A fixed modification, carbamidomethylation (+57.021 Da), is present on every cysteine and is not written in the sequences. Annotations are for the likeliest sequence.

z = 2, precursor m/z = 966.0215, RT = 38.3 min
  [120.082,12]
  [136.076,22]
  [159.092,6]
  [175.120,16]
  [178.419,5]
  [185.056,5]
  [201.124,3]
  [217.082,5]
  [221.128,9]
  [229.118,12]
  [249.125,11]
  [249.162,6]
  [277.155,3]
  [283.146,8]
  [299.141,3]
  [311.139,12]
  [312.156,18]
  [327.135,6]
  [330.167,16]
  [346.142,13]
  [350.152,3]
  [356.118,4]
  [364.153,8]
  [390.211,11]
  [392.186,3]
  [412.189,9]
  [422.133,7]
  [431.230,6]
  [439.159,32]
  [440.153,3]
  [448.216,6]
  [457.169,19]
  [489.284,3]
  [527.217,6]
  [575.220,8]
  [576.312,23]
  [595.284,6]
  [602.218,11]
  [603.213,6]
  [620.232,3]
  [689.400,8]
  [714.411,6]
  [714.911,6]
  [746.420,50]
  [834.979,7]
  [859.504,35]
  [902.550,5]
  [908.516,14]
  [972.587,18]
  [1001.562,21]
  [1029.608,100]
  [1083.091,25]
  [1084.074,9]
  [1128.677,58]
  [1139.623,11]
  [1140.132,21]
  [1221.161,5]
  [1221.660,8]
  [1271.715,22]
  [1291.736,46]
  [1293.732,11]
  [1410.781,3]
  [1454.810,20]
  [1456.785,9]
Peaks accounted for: {"175.120": "y1", "390.211": "y4", "489.284": "y5", "576.312": "y6", "689.400": "y7", "746.420": "y8", "859.504": "y9", "972.587": "y10", "1029.608": "y11", "1128.677": "y12", "1291.736": "y13", "1454.810": "y14", "229.118": "b2", "330.167": "b3", "312.156": "b3-H2O", "201.124": "a2", "217.082": "DT internal", "221.128": "TF-CO internal", "249.125": "TF internal", "283.146": "FY-CO internal", "299.141": "YY-CO internal", "311.139": "FY internal", "327.135": "YY internal", "346.142": "DTF-H2O internal", "364.153": "DTF internal", "412.189": "TFY internal", "527.217": "DTFY internal", "120.082": "imm. F", "136.076": "imm. Y"}
Rank 1: LDTFYYVGLLGISVGGTR (99%)
Molecular formula: C90H139N21O26 | Theoretical neutral mass: 1930.0200 Da | Precursor error: +4.4 ppm | Explained intensity: 63% | Bonds covered: 14 of 17 | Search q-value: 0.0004 | Precursor neutral mass: 1930.028 Da

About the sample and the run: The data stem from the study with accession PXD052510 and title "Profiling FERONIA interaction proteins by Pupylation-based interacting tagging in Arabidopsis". In terms of species, the sample is from Arabidopsis thaliana. The sample: strain: Col-0; extract: anti-FLAG immunoprecipitation of pupylated proteins. Cleavage enzyme: trypsin. The measurements used Orbitrap Fusion Lumos as the mass spectrometer and HCD for fragmentation.